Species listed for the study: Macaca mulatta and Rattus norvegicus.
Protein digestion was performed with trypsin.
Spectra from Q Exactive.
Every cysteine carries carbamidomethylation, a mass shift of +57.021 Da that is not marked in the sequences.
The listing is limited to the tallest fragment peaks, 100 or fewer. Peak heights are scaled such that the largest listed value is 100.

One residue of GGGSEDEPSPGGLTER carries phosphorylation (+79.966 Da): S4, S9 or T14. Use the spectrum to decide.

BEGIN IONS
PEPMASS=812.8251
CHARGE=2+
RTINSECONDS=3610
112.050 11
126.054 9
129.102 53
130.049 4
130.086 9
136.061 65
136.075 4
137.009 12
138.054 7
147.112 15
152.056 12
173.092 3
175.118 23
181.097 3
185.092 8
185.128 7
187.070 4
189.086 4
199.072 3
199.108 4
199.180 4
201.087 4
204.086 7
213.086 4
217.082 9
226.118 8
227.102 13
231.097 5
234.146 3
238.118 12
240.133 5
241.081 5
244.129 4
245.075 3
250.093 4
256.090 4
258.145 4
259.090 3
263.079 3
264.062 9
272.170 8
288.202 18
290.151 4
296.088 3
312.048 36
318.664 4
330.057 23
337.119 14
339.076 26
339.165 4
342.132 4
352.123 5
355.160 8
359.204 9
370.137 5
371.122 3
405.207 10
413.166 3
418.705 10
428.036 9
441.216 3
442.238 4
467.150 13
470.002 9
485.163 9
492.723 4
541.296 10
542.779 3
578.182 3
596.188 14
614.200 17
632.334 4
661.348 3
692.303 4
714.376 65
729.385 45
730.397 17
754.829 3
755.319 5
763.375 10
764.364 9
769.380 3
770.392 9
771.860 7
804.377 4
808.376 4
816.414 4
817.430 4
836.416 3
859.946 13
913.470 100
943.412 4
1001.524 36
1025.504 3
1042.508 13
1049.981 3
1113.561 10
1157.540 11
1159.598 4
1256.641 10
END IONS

Checked against y9 at 913.470, y10 at 1042.508 and y11 at 1157.540: S4 fits, no fit for S9. The ions y7 at 729.385, y9 at 913.470 and y10 at 1042.508 fit S4 and not T14. Assigned site S4: GGGS[Phospho]EDEPSPGGLTER.

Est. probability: 0.99
Peak annotations: y1 at 175.12 | y3 at 405.21 | y6 at 632.33 | y7 at 729.39 | y8 at 816.41 | y9 at 913.47 | y10 at 1042.51 | y11 at 1157.54 | b5-H3PO4 at 370.14 | b6-H3PO4 at 485.16 | b7-H3PO4 at 614.20 | internal PSPG at 339.17